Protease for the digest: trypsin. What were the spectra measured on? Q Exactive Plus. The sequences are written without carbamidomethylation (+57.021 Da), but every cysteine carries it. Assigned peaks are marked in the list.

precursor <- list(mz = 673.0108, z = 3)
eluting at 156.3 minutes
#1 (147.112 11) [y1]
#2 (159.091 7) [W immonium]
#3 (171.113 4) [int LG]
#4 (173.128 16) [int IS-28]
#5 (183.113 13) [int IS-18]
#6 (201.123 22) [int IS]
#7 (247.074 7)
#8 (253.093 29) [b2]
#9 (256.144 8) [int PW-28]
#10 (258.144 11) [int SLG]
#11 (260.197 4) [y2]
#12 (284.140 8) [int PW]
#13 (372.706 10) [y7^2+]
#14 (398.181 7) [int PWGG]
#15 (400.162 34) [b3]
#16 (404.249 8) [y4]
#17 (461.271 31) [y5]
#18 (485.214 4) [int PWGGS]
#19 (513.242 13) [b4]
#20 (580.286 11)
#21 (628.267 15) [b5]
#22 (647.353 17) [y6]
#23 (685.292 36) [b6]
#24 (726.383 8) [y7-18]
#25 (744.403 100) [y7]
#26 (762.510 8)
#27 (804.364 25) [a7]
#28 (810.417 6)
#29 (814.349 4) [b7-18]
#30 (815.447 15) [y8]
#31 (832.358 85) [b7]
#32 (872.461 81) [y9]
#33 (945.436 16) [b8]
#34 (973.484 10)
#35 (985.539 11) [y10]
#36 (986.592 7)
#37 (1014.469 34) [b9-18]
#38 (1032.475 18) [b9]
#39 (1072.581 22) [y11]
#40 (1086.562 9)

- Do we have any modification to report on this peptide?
  Nope.

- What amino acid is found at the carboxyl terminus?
  K, that is, lysine.

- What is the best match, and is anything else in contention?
  * DHFIDGFISLGAPWGGSIK, 99%

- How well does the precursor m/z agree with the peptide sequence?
  The theoretical value, m/z 673.0108, yields a relative error of 0.0 ppm.

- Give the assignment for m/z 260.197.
  The identity of the m/z 260.197 peak is y2: the last 2 residues (IK), charge 1+.